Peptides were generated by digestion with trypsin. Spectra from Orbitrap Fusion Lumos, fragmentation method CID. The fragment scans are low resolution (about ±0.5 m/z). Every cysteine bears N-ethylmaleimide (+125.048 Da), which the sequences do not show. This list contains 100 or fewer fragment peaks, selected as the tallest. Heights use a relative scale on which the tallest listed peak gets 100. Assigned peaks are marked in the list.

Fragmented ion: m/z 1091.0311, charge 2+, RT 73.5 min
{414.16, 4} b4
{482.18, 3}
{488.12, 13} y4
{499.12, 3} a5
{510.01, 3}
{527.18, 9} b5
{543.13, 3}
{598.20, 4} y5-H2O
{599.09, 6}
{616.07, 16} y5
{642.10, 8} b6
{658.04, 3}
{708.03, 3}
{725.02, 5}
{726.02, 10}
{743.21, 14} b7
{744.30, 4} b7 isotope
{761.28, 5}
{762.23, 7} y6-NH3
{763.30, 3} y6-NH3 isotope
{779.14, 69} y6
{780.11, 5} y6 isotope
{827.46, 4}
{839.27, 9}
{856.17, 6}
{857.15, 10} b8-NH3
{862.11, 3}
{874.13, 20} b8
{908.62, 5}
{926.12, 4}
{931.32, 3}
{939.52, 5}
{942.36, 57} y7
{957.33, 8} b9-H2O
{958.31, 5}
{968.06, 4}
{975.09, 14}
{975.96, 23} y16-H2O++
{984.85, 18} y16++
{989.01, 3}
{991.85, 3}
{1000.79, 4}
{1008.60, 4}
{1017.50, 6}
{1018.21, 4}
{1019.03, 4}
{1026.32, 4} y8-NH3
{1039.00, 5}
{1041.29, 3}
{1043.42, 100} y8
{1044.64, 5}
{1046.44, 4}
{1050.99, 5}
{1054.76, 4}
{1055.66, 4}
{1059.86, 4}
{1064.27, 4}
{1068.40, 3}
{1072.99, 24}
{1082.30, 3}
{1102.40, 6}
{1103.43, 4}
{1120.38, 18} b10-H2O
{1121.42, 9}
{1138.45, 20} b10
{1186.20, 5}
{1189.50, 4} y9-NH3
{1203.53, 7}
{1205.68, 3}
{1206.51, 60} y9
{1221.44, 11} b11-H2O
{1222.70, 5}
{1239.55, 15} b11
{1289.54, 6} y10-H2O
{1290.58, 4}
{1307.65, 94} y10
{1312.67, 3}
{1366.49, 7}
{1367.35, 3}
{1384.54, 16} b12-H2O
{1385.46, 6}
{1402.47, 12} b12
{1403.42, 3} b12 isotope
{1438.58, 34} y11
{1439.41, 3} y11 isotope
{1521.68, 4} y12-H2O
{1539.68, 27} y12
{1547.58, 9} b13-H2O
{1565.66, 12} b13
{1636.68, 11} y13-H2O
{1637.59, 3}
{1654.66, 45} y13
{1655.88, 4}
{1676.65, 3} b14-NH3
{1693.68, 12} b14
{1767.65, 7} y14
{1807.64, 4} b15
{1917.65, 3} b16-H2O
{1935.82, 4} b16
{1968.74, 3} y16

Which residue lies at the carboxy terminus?
K, lysine.

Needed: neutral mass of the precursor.
2180.048 Da [(m/z − 1.00728) × 2].

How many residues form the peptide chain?
Its length is 18 residues.

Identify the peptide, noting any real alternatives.
VISNIDTMTYTYYQNQVK - 0.99

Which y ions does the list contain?
y4, y5, y6, y7, y8, y9, y10, y11, y12, y13, y14 and y16.

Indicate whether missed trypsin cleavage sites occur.
None.

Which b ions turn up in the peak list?
b4, b5, b6, b7, b8, b10, b11, b12, b13, b14, b15 and b16.